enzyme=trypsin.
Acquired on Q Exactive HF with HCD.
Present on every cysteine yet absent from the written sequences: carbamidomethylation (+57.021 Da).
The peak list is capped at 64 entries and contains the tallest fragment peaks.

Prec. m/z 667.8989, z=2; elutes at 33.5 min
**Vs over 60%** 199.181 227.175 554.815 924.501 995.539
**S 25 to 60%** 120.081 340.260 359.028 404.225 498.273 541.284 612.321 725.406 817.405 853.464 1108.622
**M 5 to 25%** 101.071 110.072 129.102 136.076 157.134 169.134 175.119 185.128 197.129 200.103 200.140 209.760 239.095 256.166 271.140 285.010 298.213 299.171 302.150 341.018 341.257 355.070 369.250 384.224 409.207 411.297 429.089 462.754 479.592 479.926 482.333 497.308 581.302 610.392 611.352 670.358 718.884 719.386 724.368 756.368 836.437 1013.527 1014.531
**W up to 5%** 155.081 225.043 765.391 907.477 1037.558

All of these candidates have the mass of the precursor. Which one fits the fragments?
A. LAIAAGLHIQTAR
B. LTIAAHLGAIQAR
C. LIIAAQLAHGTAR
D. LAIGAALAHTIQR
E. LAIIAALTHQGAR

C.

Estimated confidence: near certain
Marked peaks: 101.071: imm. Q; 110.072: imm. H; 157.134: IA-CO internal; 175.119: y1; 185.128: IA internal; 199.181: a2; 200.103: AQ internal; 227.175: b2; 256.166: IAA internal; 271.140: AAQ internal; 298.213: IIA internal; 340.260: b3; 369.250: IIAA internal; 384.224: IAAQ internal; 404.225: y4; 411.297: b4; 462.754: y9 2+; 482.333: b5; 498.273: y10 2+; 541.284: y5; 554.815: y11 2+; 610.392: b6; 611.352: y12 2+; 612.321: y6; 725.406: y7; 836.437: y8-NH3; 853.464: y8; 907.477: y9-NH3; 924.501: y9; 995.539: y10; 1108.622: y11